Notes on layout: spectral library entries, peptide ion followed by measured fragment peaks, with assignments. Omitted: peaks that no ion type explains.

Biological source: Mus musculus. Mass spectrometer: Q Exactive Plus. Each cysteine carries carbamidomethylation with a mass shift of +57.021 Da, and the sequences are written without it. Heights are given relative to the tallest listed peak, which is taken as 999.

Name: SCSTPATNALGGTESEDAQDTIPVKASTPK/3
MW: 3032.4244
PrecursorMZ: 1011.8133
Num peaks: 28
220.074 84 a2
244.092 150 internal-QD
244.165 255 y2
248.069 510 b2
317.089 158 b3-H2O
335.100 94 b3
414.248 79 y8++
418.136 447 b4-H2O
436.147 80 b4
455.223 84 internal-PATNA
503.282 117 y5
568.307 97 internal-PATNAL
631.377 88 y6
827.497 790 y8
987.490 90 y19++
1015.995 342 y20++
1041.629 153 y10
1072.540 224 y21++
1108.052 85 y22++
1156.658 135 y11
1165.072 135 y23++
1215.599 162 y24++
1290.636 99 y26-H2O++
1291.147 203 y26-NH3++
1299.651 999 y26++
1350.167 78 y27++
1355.740 125 y13
1393.696 163 y28++
Reliability: secure

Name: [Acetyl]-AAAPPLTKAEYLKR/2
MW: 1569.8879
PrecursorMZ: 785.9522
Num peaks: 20
175.119 98 y1
185.092 305 b2
228.133 42 a3
256.128 170 b3
308.196 30 internal-PPL
353.180 18 b4
409.245 22 internal-PPLT
537.339 21 internal-PPLTK
579.364 23 y4
609.863 99 y10++
649.384 30 y11-H2O++
658.389 999 y11++
693.907 65 y12++
729.426 22 y13++
779.438 36 y6
907.535 30 y7
1008.583 40 y8
1121.672 25 y9
1218.718 182 y10
1315.770 296 y11
Reliability: secure